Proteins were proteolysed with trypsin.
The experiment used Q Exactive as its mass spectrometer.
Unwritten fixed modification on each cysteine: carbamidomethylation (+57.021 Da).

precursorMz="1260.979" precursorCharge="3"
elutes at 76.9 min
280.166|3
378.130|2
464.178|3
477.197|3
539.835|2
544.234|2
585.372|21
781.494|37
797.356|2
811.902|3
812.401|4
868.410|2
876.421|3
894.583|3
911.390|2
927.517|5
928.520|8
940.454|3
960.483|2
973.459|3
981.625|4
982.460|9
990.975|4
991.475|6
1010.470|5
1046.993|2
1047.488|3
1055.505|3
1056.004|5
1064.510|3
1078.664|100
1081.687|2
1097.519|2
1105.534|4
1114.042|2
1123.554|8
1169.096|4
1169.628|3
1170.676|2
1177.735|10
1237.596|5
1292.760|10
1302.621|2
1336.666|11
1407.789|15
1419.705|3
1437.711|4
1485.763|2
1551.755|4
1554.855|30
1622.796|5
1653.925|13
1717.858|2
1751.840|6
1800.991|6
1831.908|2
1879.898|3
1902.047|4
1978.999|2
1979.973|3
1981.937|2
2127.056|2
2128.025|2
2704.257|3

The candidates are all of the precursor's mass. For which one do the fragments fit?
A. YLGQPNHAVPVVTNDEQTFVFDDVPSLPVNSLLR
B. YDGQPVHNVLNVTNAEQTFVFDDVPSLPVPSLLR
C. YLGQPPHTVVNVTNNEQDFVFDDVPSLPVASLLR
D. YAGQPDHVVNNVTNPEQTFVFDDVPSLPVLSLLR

Candidate B.

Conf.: secure, 99%
Fragment assignments:
378.130	FDD internal
464.178	b4
477.197	VFDD internal
539.835	y10²⁺
585.372	y5
781.494	y7
797.356	b7
811.902	b15²⁺
812.401	b15²⁺ 13C
876.421	b16²⁺
894.583	y8
940.454	b17²⁺
982.460	b18-NH3²⁺
990.975	b18²⁺
991.475	b18²⁺ 13C
1010.470	b9
1055.505	b19-H2O²⁺
1056.004	b19-NH3²⁺
1064.510	b19²⁺
1078.664	y10
1105.534	b10-H2O
1114.042	b20²⁺
1123.554	b10
1177.735	y11
1237.596	b11
1292.760	y12
1336.666	b12
1407.789	y13
1419.705	b13-H2O
1437.711	b13
1551.755	b14
1554.855	y14
1622.796	b15
1653.925	y15
1751.840	b16
1800.991	y16
1879.898	b17
1902.047	y17
2128.025	b19